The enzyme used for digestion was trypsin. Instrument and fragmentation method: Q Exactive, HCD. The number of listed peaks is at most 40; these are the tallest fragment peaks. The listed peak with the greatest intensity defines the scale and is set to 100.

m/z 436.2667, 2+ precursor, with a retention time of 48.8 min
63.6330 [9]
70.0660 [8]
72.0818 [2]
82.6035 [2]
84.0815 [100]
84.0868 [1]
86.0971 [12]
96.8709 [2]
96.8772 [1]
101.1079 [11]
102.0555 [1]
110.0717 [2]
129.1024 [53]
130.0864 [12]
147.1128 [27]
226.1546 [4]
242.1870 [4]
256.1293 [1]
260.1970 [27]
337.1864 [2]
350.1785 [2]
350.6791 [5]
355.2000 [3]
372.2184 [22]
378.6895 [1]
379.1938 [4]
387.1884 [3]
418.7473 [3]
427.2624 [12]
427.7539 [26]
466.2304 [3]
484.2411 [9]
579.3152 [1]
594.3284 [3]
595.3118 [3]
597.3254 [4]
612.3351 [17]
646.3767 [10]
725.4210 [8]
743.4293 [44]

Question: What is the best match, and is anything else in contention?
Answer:
1. KPGTVEIK (99%)

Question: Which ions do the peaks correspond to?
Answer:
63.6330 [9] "?"
70.0660 [8] "P immonium"
72.0818 [2] "V immonium"
82.6035 [2] "?"
84.0815 [100] "K-NH3 immonium"
84.0868 [1] "?"
86.0971 [12] "L/I immonium"
96.8709 [2] "?"
96.8772 [1] "?"
101.1079 [11] "a1+"
102.0555 [1] "E immonium"
110.0717 [2] "?"
129.1024 [53] "y1-H2O+"
130.0864 [12] "y1-NH3+"
147.1128 [27] "y1+"
226.1546 [4] "b2+"
242.1870 [4] "y2-H2O+"
256.1293 [1] "PGT internal"
260.1970 [27] "y2+"
337.1864 [2] "?"
350.1785 [2] "?"
350.6791 [5] "?"
355.2000 [3] "PGTV internal"
372.2184 [22] "y7++"
378.6895 [1] "?"
379.1938 [4] "?"
387.1884 [3] "GTVE internal"
418.7473 [3] "?"
427.2624 [12] "precursor-H2O++"
427.7539 [26] "precursor-NH3++"
466.2304 [3] "?"
484.2411 [9] "PGTVE internal"
579.3152 [1] "?"
594.3284 [3] "b6-H2O+"
595.3118 [3] "b6-NH3+"
597.3254 [4] "PGTVEI internal"
612.3351 [17] "b6+"
646.3767 [10] "y6+"
725.4210 [8] "b7+"
743.4293 [44] "y7+"

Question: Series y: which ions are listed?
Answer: y1, y2, y6 and y7.

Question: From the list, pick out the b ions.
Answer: b2, b6 and b7.